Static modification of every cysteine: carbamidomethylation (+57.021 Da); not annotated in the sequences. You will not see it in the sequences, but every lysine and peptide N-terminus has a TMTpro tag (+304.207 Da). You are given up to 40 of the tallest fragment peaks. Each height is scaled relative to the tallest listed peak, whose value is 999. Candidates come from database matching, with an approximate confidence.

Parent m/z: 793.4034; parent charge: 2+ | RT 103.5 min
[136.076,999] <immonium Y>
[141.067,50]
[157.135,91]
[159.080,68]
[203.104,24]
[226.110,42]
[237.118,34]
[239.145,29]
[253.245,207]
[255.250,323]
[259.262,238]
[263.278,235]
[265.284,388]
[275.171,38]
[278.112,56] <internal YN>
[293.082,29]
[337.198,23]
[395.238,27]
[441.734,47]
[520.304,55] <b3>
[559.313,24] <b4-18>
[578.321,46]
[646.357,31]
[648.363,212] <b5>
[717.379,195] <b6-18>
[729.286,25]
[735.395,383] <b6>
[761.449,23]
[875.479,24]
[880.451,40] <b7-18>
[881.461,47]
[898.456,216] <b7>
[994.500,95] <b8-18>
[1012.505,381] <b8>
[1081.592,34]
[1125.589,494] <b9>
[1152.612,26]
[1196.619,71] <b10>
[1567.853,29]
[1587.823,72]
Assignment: GGTGASYNLAIEE (confidence 99%)
Formula: C62[13C]7H109N15[15N]2O25; Monoisotopic mass: 1584.7956 Da; Explained intensity: 59%; Backbone bonds with an ion: 7 of 12; Protein: Cathepsin Z (ctsz, Q9EPP7); Taxon: Cricetulus griseus; Observed mass: 1584.792 Da; Specificity: one end was not made by the enzyme; Order not shown by the fragments: G1-T3, G4-A5, I11-E13

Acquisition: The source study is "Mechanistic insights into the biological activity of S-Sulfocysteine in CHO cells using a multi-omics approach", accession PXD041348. Organism of origin: Cricetulus griseus. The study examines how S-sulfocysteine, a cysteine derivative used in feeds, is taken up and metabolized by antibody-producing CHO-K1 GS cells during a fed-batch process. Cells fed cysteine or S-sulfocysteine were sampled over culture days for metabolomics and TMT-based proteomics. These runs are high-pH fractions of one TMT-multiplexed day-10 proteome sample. Conditions of this sample: run type: fraction series; strain: CHO-K1 GS; material: cells; extract: tryptic peptides, high pH reversed-phase fraction; fraction: fraction 1. Peptides were generated by digestion with trypsin. Mass spectrometer: timsTOF Pro.